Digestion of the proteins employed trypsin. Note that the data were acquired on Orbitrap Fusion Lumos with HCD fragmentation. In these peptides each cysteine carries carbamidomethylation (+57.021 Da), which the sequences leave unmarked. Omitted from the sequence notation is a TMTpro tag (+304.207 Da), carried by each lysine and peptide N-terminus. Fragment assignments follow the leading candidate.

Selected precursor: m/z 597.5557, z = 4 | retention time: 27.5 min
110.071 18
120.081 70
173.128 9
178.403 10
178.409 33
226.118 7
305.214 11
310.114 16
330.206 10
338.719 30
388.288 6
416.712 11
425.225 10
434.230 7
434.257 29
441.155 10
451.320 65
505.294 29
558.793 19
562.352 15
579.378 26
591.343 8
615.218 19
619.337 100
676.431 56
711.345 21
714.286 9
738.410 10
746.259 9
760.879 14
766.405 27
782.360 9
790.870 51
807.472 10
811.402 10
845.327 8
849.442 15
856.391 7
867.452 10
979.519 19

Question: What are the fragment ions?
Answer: 451.320 is y1 +K | 579.378 is y2 +Q | 676.431 is y3 +P | 338.719 is y3²⁺ | 807.472 is y4 +M | 979.519 is y6 +GD | 558.793 is y7²⁺ +H | 711.345 is y10²⁺ +SSM | 760.879 is y11²⁺ +V | 811.402 is y12²⁺ +T | 434.257 is b1 +E | 505.294 is b2 +A | 619.337 is b3 +N | 766.405 is b4 +F | 867.452 is b5 +T | 790.870 is b12²⁺ | 856.391 is b13²⁺ +M | 562.352 is y2-NH3 | 330.206 is y3-NH3²⁺ | 849.442 is b5-H2O | 782.360 is b12-NH3²⁺ | 591.343 is a3 | 738.410 is a4 | 226.118 is PQ internal | 310.114 is HGD internal | 441.155 is MHGD internal | 110.071 is H immonium | 120.081 is F immonium | 305.214 is whole tag

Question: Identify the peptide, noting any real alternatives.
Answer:
1. EANFTVSSMHGDMPQK (0.99)

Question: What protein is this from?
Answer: Eukaryotic initiation factor 4A-III (EIF4A3, P38919), residues 299 to 314.

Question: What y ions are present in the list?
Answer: y1, y2, y3, y4, y6, y7, y10, y11 and y12.

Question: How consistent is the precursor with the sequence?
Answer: Referenced to the computed m/z of 597.5549, the error is +1.3 ppm.